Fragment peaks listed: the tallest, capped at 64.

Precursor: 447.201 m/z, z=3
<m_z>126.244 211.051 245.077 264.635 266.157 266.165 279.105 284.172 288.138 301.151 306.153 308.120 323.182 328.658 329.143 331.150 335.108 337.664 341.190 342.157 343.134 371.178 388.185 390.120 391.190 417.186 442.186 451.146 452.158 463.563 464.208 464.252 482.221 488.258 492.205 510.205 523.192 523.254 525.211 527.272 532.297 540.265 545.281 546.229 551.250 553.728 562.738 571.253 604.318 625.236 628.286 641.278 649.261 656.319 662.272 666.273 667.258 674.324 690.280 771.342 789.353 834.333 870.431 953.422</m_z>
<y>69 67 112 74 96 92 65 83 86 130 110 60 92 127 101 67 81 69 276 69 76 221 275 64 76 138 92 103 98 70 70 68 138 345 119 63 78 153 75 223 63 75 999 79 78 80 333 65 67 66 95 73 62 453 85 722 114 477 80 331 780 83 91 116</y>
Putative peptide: SKGN(deam)YDEGFGHK - 95%
Modified residues: deamidation on N4; Explained intensity: 64%; Bond coverage: 8 of 11; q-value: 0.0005; Observed mass: 1338.581 Da; Residues whose order the peaks leave open: S1-K2, G3-N4, H11-K12
Marked peaks:
| m/z | ion |
|---|---|
| 284.17 | y2 |
| 341.19 | y3 |
| 488.26 | y4 |
| 545.28 | y5 |
| 674.32 | y6 |
| 337.66 | y6²⁺ |
| 789.35 | y7 |
| 562.74 | y10²⁺ |
| 388.19 | b4 |
| 551.25 | b5 |
| 666.27 | b6 |
| 323.18 | y3-H2O |
| 264.64 | y5-NH3²⁺ |
| 656.32 | y6-H2O |
| 328.66 | y6-H2O²⁺ |
| 771.34 | y7-H2O |
| 525.21 | y9-H2O²⁺ |
| 553.73 | y10-H2O²⁺ |
| 834.33 | b8-H2O |
| 523.25 | a5 |
| 245.08 | internal DE |
| 301.15 | internal KGN(deam) |
| 342.16 | internal FGH |
| 451.15 | internal GN(deam)YD |

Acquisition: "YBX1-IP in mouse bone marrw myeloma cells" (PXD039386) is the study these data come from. Sample species: Mus musculus. Sample details: material: bone marrow myeloma cells; treatment: immunoprecipitation with anti-YBX1 antibody; extract: YBX1 immunoprecipitate, in-gel trypsin digest. Peptides were generated by digestion with trypsin. Spectra were acquired by CID fragmentation; the instrument was Q Exactive HF.